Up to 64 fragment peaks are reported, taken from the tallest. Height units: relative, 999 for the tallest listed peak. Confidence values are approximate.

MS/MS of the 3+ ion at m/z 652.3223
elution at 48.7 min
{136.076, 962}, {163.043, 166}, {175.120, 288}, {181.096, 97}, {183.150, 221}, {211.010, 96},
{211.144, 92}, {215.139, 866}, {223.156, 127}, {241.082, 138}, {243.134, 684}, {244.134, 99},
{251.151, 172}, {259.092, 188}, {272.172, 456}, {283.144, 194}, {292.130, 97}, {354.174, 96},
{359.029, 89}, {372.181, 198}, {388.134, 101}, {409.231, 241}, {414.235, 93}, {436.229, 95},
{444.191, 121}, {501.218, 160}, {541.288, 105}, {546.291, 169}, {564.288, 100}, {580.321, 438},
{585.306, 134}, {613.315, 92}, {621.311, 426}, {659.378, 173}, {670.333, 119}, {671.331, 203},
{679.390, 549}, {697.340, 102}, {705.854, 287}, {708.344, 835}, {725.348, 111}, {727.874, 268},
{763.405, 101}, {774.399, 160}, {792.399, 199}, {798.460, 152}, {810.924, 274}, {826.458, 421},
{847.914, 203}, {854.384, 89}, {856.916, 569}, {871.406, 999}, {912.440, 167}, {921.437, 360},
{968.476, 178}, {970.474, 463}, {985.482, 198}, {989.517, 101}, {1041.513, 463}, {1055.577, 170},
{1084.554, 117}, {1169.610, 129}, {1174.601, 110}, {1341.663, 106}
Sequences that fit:
1. IEEELGDKAVYSGQNFR, firm, 99%
Modifications: none
Elemental formula: C85H131N23O30
Precursor mass error: +0.9 ppm
Share of listed intensity explained: 61%
Bonds covered: 15 of 16
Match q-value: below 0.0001
Organism: Ectocarpus siliculosus
Neutral mass: 1953.945 Da
Matched peaks: 871.406 y7, 136.076 immonium Y, 215.139 a2, 708.344 y6, 243.134 b2, 856.916 y15²⁺, 970.474 y8, 1041.513 y9, 621.311 y5, 921.437 y16²⁺, 175.120 y1, 727.874 y13²⁺, 847.914 y15-H2O²⁺, 671.331 b6, 792.399 y14²⁺, 372.181 b3, 985.482 b9, 259.092 internal-EE, 912.440 y16-H2O²⁺, 501.218 b4, 241.082 internal-EE-H2O, 585.306 y10²⁺, 1169.610 y10, 1084.554 b10, 1341.663 y12, 388.134 internal-EEE, 564.288 y4, 436.229 y3, 414.235 internal-LGDK, 854.384 y7-NH3

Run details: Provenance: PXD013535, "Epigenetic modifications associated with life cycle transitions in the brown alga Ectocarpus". The sample analysed here came from Ectocarpus siliculosus. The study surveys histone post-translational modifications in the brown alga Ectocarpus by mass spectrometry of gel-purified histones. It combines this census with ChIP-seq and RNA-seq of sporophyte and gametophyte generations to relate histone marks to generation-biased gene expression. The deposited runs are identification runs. The sample: strain: Ec32; material: histones from isolated nuclei; extract: acid-extracted histones, SDS-PAGE gel band, protease digest. Digestion enzyme: trypsin. Precursors were fragmented using HCD; instrument: Q Exactive HF-X.